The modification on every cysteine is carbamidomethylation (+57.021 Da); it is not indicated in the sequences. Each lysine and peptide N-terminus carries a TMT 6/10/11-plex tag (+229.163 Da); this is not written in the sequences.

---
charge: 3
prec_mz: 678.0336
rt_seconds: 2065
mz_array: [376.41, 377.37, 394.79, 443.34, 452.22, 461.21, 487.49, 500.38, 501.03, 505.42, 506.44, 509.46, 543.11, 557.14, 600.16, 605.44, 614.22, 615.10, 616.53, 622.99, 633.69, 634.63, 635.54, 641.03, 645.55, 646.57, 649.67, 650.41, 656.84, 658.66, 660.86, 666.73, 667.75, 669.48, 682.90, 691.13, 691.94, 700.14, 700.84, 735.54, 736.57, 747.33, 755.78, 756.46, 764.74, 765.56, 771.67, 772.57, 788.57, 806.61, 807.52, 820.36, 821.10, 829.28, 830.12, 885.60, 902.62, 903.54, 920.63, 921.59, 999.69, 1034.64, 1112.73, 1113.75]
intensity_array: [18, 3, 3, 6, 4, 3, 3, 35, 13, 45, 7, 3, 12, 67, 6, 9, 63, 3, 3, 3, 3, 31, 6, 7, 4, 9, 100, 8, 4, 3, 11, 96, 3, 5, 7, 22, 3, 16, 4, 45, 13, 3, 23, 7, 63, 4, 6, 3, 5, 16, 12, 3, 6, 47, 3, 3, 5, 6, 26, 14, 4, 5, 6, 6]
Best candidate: HAAYVNNLNATEEK 0.99
Mods: only the fixed ones
Chemical formula: C83[13C]8H144N22[15N]2O28
Calculated monoisotopic mass: 2031.0791 Da
Error: -0.1 ppm
Cleavages seen: 10 of 13
Source protein: Superoxide dismutase [Mn], mitochondrial (Sod2, P09671)
Position in protein: 55-68
Protein's organism: Mus musculus
Measured neutral mass: 2031.079 Da
Residues the ladder does not order: H1-A3, Y4-V5
Identified fragments:
| m/z | ion |
|---|---|
| 376.41 | y1 |
| 377.37 | y1 isotope |
| 443.34 | b6++ |
| 487.49 | y2-H2O |
| 500.38 | b7++ |
| 505.42 | y2 |
| 506.44 | y2 isotope |
| 509.46 | b3 |
| 557.14 | b8++ |
| 614.22 | b9++ |
| 616.53 | y3-H2O |
| 634.63 | y3 |
| 635.54 | y3 isotope |
| 649.67 | b10++ |
| 691.13 | b11-H2O++ |
| 700.14 | b11++ |
| 735.54 | y4 |
| 736.57 | y4 isotope |
| 755.78 | b12-H2O++ |
| 764.74 | b12++ |
| 771.67 | b5 |
| 772.57 | b5 isotope |
| 788.57 | y5-H2O |
| 806.61 | y5 |
| 829.28 | b13++ |
| 885.60 | b6 |
| 902.62 | y6-H2O |
| 903.54 | y6-NH3 |
| 920.63 | y6 |
| 921.59 | y6 isotope |
| 999.69 | b7 |
| 1112.73 | b8 |

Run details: Species: Mus musculus. Recorded for this sample: strain: Diversity Outbred; material: heart; mixed in run: 10 mice of ages 6, 12 and 18 months, both sexes. Proteolysis was carried out with trypsin. How were the spectra acquired? On Orbitrap Fusion, using CID. Fragment m/z values are accurate only to about 0.5.